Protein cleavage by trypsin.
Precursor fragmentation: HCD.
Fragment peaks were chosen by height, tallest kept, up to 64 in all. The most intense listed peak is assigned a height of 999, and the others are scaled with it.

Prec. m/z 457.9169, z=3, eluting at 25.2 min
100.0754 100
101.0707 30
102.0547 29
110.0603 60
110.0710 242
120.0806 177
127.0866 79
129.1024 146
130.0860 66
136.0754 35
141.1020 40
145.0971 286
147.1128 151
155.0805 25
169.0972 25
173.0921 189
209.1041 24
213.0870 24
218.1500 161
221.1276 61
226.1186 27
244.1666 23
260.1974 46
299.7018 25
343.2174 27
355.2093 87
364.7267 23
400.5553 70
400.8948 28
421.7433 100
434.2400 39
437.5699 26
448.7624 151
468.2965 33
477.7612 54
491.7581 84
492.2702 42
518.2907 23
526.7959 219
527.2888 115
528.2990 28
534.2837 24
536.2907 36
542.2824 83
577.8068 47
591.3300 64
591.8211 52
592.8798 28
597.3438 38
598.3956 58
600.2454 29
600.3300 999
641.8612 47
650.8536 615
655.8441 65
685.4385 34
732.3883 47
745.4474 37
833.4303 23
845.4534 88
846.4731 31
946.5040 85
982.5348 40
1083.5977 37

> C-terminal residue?
K, lysine.

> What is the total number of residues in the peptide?
12 residues in total.

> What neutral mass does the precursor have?
By the relation M = (m/z − 1.00728) × 3, M is 1370.729 Da.

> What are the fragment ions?
y1 = 147.1128, y2 = 218.1500, y3 = 355.2093, y4 = 468.2965, y9(2+) = 526.7959, y10(2+) = 600.3300, y10(3+) = 400.5553, y11(2+) = 650.8536, y11(3+) = 434.2400, b2 = 173.0921, b10(2+) = 577.8068, y1-18 = 129.1024, y1-17 = 130.0860, y10-18(2+) = 591.3300, y10-17(2+) = 591.8211, b2-18 = 155.0805, a2 = 145.0971, HA internal = 209.1041, imm. E = 102.0547, imm. H = 110.0710, imm. F = 120.0806

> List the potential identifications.
ATFERGLELHAK
Confidence: 0.99